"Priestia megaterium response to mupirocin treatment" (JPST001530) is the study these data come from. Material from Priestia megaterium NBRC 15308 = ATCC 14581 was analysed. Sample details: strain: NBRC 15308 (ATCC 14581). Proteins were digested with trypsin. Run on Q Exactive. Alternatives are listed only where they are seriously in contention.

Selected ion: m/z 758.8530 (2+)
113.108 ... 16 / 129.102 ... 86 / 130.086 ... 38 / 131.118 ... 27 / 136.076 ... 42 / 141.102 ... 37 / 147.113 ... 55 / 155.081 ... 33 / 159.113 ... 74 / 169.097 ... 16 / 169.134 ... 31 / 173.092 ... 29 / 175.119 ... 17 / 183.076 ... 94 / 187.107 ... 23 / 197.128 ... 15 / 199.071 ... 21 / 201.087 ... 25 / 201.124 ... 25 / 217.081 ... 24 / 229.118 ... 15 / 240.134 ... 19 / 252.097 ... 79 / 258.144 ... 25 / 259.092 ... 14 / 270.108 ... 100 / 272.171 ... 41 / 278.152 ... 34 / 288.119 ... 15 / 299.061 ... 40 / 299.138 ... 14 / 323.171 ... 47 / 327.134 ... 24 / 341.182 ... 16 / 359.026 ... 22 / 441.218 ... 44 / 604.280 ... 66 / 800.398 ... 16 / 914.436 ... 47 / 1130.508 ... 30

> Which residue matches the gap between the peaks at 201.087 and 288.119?
The step is 87.032; serine (S) has residue mass 87.032 and matches it.

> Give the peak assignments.
y1: 147.113
y2: 278.152
y3: 441.218
y4: 604.280
y6: 800.398
y8: 914.436
y10: 1130.508
b2: 201.087
b3: 288.119
y1-H2O: 129.102
y1-NH3: 130.086
b2-H2O: 183.076
b3-H2O: 270.108
a2: 173.092
internal GP: 155.081
internal SV-CO: 159.113
internal SV-H2O: 169.097
internal PV-CO: 169.134
internal SV: 187.107
internal PV: 197.128
internal SE-H2O: 199.071
internal SE: 217.081
internal ASV-H2O: 240.134
internal ASV: 258.144
internal YY-CO: 299.138
internal YY: 327.134
imm Y: 136.076

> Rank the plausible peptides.
  EASVSEGGPVYYMK | 0.99